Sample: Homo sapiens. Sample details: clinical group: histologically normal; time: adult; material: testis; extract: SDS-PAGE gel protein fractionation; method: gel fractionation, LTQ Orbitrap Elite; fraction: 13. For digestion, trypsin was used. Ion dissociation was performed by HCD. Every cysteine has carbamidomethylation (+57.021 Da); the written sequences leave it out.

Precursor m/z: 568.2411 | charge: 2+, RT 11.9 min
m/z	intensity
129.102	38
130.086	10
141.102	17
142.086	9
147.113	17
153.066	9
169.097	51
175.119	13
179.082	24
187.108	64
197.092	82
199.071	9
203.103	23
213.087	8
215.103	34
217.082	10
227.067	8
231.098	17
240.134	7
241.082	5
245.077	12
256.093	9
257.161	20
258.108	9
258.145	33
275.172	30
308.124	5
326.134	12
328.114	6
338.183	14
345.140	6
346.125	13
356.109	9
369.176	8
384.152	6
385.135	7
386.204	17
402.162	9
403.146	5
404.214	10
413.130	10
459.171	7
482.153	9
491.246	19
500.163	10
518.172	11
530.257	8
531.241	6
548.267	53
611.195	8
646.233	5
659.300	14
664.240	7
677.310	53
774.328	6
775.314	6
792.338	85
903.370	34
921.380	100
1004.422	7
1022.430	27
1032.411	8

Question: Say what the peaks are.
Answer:
147.113: y1
275.172: y2
404.214: y3
491.246: y4
548.267: y5
677.310: y6
792.338: y7
921.380: y8
1022.430: y9
215.103: b2
459.171: b4
129.102: y1-H2O
130.086: y1-NH3
257.161: y2-H2O
258.145: y2-NH3
386.204: y3-H2O
530.257: y5-H2O
531.241: y5-NH3
659.300: y6-H2O
774.328: y7-H2O
775.314: y7-NH3
903.370: y8-H2O
1004.422: y9-H2O
197.092: b2-H2O
326.134: b3-H2O
187.108: a2
199.071: int SE-H2O
203.103: int TE-CO
213.087: int TE-H2O
217.082: int SE
227.067: int ED-H2O
231.098: int TE
245.077: int ED
258.108: int EQ
328.114: int TED-H2O
345.140: int SEQ
346.125: int TED
402.162: int GSEQ
403.146: int EGSE

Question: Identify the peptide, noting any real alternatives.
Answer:
1. (ac)-ATEDEGSEQK - 0.99

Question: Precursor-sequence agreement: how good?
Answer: The error is 0.0 ppm, given a calculated m/z of 568.2411.

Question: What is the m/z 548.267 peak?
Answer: The ion y5 accounts for m/z 548.267: the last 5 residues (GSEQK), charge 1+.

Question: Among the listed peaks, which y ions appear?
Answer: y1, y2, y3, y4, y5, y6, y7, y8 and y9.

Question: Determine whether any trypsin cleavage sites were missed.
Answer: It has none.